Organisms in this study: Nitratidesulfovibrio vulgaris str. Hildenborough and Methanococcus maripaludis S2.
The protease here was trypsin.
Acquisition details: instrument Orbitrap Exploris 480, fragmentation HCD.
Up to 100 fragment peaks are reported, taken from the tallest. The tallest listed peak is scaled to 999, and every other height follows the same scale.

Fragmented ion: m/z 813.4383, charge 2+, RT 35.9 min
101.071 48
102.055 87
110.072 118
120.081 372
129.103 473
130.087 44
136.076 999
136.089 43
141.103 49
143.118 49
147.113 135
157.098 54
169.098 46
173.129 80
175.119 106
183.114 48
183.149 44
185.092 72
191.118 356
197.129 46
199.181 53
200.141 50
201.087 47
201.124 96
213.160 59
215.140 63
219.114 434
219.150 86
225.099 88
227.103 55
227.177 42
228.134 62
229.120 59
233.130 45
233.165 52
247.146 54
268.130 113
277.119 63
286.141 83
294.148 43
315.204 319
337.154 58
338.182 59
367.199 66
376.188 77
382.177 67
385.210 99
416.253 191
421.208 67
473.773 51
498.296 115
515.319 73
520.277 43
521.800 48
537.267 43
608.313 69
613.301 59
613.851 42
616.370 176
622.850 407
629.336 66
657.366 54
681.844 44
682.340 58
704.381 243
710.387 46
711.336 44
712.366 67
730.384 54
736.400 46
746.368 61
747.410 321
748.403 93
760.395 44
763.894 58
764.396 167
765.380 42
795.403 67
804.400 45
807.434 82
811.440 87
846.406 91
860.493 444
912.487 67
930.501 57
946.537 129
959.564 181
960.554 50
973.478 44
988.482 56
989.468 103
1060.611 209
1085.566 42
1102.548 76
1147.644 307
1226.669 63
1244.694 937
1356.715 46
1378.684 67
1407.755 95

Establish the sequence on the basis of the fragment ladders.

At charge 2+, a precursor m/z of 813.4383 gives a neutral mass of 1624.862 Da.

From a start of water plus a proton (19.018), the y ions read from the C-terminal end:
y1 147.113: +128.095 = K
y3 315.204: +168.091 = a gap (could be A + P, in either order)
y4 416.253: +101.049 = T
y5 515.319: +99.066 = V
y6 616.370: +101.051 = T
y7 747.410: +131.040 = M
y8 860.493: +113.083 = L/I
y9 959.564: +99.071 = V
y10 1060.611: +101.047 = T
y11 1147.644: +87.033 = S
y12 1244.694: +97.050 = P
y13 1407.755: +163.061 = Y
Delta (MH+ - last y): 218.11 = a gap (could be A + F, in either order)

b series from the N-terminal end, starting value H+ (1.007):
b2 219.114: +218.107 = a gap (could be A + F, in either order)
b3 382.177: +163.063 = Y

Putting the steps together: [gap 218.107]YPSTVLMTVT[gap 168.091]K. This is not a full sequence. L = Leu or Ile.

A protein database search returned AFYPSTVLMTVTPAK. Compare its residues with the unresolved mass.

AF weighs 218.106, for the gap of 218.107.
PA weighs 168.090, for the gap of 168.091.
The whole peptide comes to 1624.853 Da, against 1624.862 measured.

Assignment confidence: almost certain
Identified fragments:
- 120.081: imm F
- 129.103: y1-18
- 130.087: y1-17
- 136.076: imm Y
- 141.103: int(PA-28)
- 147.113: y1
- 157.098: int(PS-28)
- 169.098: int(PA)
- 185.092: int(PS)
- 191.118: a2
- 200.141: y2-18
- 201.124: y2-17
- 213.160: int(VL)
- 219.114: b2
- 268.130: int(PST-18)
- 286.141: int(PST)
- 315.204: y3
- 382.177: b3
- 385.210: int(PSTV)
- 416.253: y4
- 498.296: y5-17
- 515.319: y5
- 521.800: y10-18^2
- 613.851: y12-18^2
- 616.370: y6
- 622.850: y12^2
- 629.336: int(PSTVLM)
- 704.381: y13^2
- 730.384: y7-17
- 747.410: y7
- 860.493: y8
- 959.564: y9
- 1060.611: y10
- 1147.644: y11
- 1244.694: y12
- 1407.755: y13